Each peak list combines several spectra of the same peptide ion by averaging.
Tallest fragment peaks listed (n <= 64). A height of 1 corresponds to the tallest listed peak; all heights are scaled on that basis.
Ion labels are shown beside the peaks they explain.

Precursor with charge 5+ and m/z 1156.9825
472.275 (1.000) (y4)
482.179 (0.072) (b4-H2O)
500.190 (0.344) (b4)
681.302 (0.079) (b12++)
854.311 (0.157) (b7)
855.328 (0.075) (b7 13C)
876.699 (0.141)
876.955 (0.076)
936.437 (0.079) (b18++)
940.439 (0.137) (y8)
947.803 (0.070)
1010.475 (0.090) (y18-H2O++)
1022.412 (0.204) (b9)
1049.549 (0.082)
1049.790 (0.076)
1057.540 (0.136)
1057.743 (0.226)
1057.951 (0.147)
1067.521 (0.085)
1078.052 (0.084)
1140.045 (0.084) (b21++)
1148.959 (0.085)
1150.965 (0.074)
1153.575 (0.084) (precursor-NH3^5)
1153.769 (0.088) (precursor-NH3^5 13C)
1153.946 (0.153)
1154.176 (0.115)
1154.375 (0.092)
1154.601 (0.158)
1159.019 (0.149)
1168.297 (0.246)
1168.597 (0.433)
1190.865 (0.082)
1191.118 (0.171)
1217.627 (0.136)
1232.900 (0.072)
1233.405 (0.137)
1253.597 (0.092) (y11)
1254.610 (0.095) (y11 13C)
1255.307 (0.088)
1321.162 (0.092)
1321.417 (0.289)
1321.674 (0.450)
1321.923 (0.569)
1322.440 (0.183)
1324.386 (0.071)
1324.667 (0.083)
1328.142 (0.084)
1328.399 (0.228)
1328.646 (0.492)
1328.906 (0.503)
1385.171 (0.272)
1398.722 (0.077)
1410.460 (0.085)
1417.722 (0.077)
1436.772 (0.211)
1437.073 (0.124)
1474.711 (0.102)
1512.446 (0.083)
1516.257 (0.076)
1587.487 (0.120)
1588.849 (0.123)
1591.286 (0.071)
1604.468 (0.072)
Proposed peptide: THTC[Carbamidomethyl]PPC[Carbamidomethyl]PAPELLGGPSVFLFPPKPKDTLMISRTPEVTC[Carbamidomethyl]VVVDVSHEDPEVK, 60%

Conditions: The fragmentation method was HCD.